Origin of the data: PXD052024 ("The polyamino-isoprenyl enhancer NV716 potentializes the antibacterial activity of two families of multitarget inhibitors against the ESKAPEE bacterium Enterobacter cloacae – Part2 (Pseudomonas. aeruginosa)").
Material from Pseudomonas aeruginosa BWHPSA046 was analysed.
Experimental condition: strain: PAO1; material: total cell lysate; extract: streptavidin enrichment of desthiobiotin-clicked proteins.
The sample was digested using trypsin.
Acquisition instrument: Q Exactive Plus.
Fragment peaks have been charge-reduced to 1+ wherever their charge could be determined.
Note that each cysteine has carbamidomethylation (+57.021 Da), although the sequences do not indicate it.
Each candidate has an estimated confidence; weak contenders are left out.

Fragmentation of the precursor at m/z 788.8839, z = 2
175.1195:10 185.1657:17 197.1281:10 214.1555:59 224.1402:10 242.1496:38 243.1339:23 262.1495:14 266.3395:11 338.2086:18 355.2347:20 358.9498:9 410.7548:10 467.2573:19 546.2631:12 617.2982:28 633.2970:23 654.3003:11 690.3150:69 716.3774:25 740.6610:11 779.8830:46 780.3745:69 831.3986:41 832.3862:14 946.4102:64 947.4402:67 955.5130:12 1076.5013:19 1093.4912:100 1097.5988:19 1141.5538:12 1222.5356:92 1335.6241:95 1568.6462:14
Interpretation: QLLEFDDVANEQR
How sure: firm, 99%
Modified residues: none; Elemental formula: C67H105N19O25; Theoretical neutral mass: 1575.7529 Da; Error: +0.2 ppm; Backbone bonds with an ion: 8 of 12; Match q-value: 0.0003; Source protein: Protein translocase subunit SecA (secA, Q9LCT3); Protein positions: 644-656; Order not fixed by the main ion series: Q1-L2, F5-D6, N10-Q12
Matched peaks:
  175.1195 y1
  546.2631 y4
  617.2982 y5
  716.3774 y6
  831.3986 y7
  1093.4912 y9
  1222.5356 y10
  1335.6241 y11
  242.1496 b2
  355.2347 b3
  224.1402 b2-H2O
  338.2086 b3-NH3
  467.2573 b4-NH3
  214.1555 a2
  779.8830 precursor-H2O(2+)
  780.3745 precursor-NH3(2+)
  243.1339 LE internal